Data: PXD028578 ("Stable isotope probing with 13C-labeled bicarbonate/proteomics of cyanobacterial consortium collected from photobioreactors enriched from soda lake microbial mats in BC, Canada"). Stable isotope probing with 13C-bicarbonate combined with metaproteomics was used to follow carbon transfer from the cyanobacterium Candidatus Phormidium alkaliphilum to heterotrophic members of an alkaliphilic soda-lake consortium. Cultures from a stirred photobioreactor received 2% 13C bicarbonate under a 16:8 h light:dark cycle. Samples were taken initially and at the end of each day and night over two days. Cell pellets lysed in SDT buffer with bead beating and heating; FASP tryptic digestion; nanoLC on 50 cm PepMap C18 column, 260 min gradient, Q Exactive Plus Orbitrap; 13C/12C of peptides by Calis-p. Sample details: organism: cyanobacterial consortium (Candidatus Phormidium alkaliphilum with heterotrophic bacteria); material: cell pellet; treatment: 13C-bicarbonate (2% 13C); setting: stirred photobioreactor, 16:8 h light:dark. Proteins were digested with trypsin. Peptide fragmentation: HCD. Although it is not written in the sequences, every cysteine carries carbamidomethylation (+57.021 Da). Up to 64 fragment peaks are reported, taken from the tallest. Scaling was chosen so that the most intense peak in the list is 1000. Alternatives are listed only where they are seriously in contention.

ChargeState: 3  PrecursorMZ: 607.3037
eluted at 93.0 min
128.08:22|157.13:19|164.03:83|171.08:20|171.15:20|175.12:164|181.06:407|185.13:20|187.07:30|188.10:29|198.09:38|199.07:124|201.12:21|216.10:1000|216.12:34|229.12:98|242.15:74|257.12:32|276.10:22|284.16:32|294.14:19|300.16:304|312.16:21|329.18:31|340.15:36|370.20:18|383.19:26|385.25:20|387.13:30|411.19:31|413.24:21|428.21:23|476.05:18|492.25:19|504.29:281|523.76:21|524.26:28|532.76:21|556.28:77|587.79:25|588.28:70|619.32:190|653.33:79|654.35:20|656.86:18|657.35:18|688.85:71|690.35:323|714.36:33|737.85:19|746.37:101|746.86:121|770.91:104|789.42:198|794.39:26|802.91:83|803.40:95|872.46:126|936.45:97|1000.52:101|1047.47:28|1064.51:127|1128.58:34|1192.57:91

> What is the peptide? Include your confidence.
SQLDALQQM[Oxidation]VADSNKR
Probability: 99%

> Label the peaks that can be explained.
- y1 +R, 175.12
- y4 +SNK, 504.29
- y5 +D, 619.32
- y6 +A, 690.35
- y7 +V, 789.42
- y8 +M[Oxidation], 936.45
- y9 +Q, 1064.51
- y9++, 532.76
- y10 +Q, 1192.57
- y11++ +L, 653.33
- y12++ +A, 688.85
- y13++ +D, 746.37
- y14++ +L, 802.91
- b2 +SQ, 216.10
- b3 +L, 329.18
- y8-CH4SO, 872.46
- y9-CH4SO, 1000.52
- y9-H2O++, 523.76
- y10-CH4SO, 1128.58
- y10-H2O++, 587.79
- y10-NH3++, 588.28
- y13-CH4SO++, 714.36
- y13-NH3++, 737.85
- y14-CH4SO++, 770.91
- y14-NH3++, 794.39
- b2-H2O, 198.09
- b2-NH3, 199.07
- b3-NH3, 312.16
- a2, 188.10
- internal AL-CO, 157.13
- internal AL, 185.13
- internal DA, 187.07
- internal LD-CO, 201.12
- internal LD, 229.12
- internal QL, 242.15
- internal QQ, 257.12
- internal QM[Oxidation], 276.10
- internal LDA, 300.16
- internal LDAL, 413.24
- internal QLDA, 428.21
- y13++ isotope, 746.86
- y14++ isotope, 803.40

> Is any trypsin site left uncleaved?
The chain stayed uncut after K15, which makes 1.

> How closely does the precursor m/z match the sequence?
The theoretical value, m/z 607.3037, yields a relative error of -0.1 ppm.

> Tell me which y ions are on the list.
y1, y4, y5, y6, y7, y8, y9, y10, y11, y12, y13 and y14.